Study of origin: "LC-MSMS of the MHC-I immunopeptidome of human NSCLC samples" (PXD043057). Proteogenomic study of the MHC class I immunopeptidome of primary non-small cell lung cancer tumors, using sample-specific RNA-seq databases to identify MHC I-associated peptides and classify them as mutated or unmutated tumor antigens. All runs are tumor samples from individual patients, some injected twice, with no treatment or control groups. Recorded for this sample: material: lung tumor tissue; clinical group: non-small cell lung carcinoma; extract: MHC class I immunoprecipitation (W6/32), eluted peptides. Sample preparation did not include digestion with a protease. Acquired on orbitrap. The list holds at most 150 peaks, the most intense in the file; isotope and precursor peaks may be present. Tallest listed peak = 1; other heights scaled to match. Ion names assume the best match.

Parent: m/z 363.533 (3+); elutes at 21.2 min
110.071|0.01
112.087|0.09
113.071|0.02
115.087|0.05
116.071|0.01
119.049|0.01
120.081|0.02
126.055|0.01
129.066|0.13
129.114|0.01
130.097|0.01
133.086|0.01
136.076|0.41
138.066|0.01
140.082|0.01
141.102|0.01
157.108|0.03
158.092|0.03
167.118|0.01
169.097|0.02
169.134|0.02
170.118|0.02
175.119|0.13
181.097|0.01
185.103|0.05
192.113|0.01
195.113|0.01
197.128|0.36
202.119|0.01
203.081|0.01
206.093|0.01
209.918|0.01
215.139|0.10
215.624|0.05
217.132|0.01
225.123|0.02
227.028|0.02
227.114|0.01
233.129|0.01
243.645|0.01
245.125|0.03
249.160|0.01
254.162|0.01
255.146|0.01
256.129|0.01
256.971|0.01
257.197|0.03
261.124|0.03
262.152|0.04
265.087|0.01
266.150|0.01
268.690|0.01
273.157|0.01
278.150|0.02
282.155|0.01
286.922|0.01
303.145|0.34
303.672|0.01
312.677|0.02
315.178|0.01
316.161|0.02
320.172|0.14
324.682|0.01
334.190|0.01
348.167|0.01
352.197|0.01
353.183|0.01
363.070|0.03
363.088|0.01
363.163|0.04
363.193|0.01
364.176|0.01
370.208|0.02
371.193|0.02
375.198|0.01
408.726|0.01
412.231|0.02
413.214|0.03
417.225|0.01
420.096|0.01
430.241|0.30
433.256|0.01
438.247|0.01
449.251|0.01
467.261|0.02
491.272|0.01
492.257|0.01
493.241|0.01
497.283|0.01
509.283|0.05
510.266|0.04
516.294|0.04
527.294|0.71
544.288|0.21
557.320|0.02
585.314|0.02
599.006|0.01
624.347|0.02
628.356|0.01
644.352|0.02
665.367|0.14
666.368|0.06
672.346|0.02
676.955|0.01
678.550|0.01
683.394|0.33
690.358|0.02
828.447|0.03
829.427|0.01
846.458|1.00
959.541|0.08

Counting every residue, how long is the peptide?
A total of 9 residues.

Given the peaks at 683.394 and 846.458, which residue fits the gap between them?
Observed difference: 163.064. Matching residue: tyrosine (Y). Residue mass: 163.063.

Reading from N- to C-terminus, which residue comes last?
R, that is, arginine.

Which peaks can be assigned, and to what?
  112.087 R-NH3 immonium
  129.114 R immonium
  136.076 Y immonium
  141.102 PA-CO internal
  157.108 y1-H2O
  158.092 y1-NH3
  167.118 PP-CO internal
  169.097 PA internal
  175.119 y1
  195.113 PP internal
  215.139 a2
  215.624 y4++
  225.123 b2-H2O
  245.125 y2-NH3
  254.162 RP internal
  255.146 y5-H2O++
  256.129 PAS internal
  262.152 y2
  266.150 PPA internal
  315.178 y3-H2O
  316.161 y3-NH3
  320.172 YR internal
  353.183 PPAS internal
  412.231 y4-H2O
  413.214 y4-NH3
  417.225 YRP internal
  430.241 y4
  433.256 IYR internal
  509.283 y5-H2O
  510.266 y5-NH3
  527.294 y5
  544.288 b4-H2O
  683.394 y6
  828.447 y7-H2O
  829.427 y7-NH3
  846.458 y7
  959.541 y8

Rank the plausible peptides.
EIYRPPASR, 99%

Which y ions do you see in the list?
y1, y2, y4, y5, y6, y7 and y8.

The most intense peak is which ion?
m/z 846.458, ion y7, the last 7 residues (YRPPASR), charge 1+.

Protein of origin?
Zinc finger CCCH domain-containing protein 14 (ZC3H14, Q6PJT7), residues 213 to 221.

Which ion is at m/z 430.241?
The ion observed at m/z 430.241 is y4. It represents the last 4 residues (PASR), charge 1+.